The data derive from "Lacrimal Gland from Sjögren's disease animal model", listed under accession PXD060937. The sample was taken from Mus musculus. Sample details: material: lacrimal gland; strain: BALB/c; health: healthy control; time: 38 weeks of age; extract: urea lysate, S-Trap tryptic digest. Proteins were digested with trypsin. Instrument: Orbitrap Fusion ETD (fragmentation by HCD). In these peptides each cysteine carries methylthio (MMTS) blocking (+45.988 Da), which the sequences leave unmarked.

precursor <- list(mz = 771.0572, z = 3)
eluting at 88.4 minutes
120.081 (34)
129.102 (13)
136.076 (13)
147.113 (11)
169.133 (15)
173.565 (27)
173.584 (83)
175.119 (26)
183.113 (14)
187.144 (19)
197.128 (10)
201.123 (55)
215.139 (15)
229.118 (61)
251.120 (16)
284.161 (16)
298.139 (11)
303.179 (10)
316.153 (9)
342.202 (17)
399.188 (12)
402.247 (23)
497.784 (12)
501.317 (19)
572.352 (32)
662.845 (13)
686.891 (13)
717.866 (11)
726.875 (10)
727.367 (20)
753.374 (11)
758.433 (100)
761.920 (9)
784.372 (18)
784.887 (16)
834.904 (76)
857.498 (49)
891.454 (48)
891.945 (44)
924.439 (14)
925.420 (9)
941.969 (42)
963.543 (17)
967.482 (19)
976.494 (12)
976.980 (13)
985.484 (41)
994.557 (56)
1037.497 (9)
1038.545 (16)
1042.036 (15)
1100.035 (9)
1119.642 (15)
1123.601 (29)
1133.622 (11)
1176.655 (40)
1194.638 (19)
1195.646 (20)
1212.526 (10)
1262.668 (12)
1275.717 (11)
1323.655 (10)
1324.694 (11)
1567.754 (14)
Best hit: LDLSTLTDEEAEHVWAVVQR (99%)
Mods: none
Chemical formula: C101H159N27O35
Mass error: +0.3 ppm
Cleavages seen: 17 of 19
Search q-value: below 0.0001
Order not fixed by the main ion series: L1-D2
Annotation:
* 175.12 = y1
* 187.14 = TL-CO internal
* 197.13 = TL-H2O internal
* 201.12 = a2
* 215.14 = TL internal
* 229.12 = b2
* 298.14 = DLS-H2O internal
* 303.18 = y2
* 316.15 = DLS internal
* 342.20 = b3
* 402.25 = y3
* 497.78 = y8 2+
* 501.32 = y4
* 572.35 = y5
* 717.87 = y12-H2O 2+
* 726.88 = y12 2+
* 758.43 = y6
* 784.37 = y13 2+
* 834.90 = y14 2+
* 857.50 = y7
* 891.45 = y15 2+
* 941.97 = y16 2+
* 976.49 = y17-H2O 2+
* 976.98 = y17-NH3 2+
* 985.48 = y17 2+
* 994.56 = y8
* 1042.04 = y18 2+
* 1123.60 = y9
* 1194.64 = y10
* 1195.65 = y10 M+1
* 1567.75 = y13